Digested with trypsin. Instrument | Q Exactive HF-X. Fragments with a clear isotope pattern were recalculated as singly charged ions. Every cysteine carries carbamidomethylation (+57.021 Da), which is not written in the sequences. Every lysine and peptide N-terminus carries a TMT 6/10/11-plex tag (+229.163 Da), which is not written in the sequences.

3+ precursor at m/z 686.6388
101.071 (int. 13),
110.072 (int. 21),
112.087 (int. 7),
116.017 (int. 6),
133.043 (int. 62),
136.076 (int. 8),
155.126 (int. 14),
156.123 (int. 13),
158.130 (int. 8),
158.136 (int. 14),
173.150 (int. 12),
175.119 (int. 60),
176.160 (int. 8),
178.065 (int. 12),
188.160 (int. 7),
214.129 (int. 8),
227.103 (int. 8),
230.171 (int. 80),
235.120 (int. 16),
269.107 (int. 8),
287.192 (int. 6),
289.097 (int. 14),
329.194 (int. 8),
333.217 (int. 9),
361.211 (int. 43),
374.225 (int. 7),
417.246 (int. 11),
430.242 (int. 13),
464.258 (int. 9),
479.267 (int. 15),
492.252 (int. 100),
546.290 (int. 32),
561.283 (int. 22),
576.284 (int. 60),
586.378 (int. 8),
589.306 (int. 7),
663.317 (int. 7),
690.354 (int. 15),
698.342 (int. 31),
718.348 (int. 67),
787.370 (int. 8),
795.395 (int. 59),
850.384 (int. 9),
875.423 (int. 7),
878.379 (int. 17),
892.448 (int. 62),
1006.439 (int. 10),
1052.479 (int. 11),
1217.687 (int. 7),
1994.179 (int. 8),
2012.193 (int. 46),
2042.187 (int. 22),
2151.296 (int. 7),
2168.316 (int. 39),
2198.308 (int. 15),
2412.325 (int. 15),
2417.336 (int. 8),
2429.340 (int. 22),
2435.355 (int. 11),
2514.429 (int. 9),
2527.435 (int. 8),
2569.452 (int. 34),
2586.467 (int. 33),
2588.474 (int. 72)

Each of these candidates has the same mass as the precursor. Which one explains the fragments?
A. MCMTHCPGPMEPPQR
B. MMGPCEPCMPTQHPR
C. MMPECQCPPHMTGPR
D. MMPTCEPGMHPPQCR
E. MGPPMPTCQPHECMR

Selected: C, MMPECQCPPHMTGPR. The b and y ions that match come to 3 for A, 3 for B, 14 for C, 6 for D and 2 for E.

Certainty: 0.99
Peaks accounted for: imm(Q) 101.071; imm(H) 110.072; imm(R-NH3) 112.087; imm(C(cam)) 133.043; y1 175.119; cleaved tag 230.171; y3 329.194; a1 333.217; b1 361.211; y4 430.242; a2 464.258; b2 492.252; y5 561.283; b3 589.306; a4 690.354; y6 698.342; b4 718.348; y7 795.395; a5 850.384; y8-NH3 875.423; b5 878.379; y8 892.448; b6 1006.439; y9 1052.479